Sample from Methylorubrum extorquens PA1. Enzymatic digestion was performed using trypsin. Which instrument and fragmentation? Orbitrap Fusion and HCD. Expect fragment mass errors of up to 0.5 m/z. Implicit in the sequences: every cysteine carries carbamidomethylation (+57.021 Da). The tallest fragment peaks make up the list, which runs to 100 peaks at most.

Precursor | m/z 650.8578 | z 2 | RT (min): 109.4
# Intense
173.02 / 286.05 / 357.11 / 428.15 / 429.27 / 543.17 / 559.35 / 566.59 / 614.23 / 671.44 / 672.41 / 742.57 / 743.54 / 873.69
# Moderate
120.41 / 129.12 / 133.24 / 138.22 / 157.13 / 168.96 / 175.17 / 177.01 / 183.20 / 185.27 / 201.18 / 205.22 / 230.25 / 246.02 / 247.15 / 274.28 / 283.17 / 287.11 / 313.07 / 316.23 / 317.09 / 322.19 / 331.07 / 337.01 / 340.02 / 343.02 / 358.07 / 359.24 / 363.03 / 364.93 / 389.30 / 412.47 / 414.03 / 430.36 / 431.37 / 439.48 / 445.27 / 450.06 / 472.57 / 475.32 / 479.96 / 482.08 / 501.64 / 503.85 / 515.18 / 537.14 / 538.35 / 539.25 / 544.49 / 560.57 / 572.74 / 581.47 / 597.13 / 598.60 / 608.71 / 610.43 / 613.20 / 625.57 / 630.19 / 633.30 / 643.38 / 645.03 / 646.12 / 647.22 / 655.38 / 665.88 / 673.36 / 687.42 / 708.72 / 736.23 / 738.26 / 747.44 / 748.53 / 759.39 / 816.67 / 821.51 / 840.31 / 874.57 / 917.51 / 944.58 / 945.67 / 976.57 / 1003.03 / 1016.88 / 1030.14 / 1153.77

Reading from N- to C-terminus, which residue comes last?
R = arginine.

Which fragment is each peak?
y1 +R = 175.17 | y2 +A = 246.02 | y3 +A = 317.09 | y5 +IL = 543.17 | y6 +A = 614.23 | y7 +G = 671.44 | y8 +A = 742.57 | y9 +M = 873.69 | y10 +A = 944.58 | b1 +(carb)-E = 173.02 | b2 +I = 286.05 | b3 +A = 357.11 | b4 +A = 428.15 | b5 +M = 559.35 | b6 +A = 630.19 | b7 +G = 687.42 | y1-H2O = 157.13 | b3 isotope = 358.07 | y8 isotope = 743.54 | y9 isotope = 874.57 | y10 isotope = 945.67

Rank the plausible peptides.
(carb)-EIAAMAGAILAAR
Assignment confidence: 90%

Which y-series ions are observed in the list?
y1, y2, y3, y5, y6, y7, y8, y9 and y10.

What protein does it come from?
Nicotinate-nucleotide--dimethylbenzimidazole phosphoribosyltransferase (cobU, A0A2N9AX16), residues 235 to 247; the same sequence is also encoded elsewhere (other genes: 1).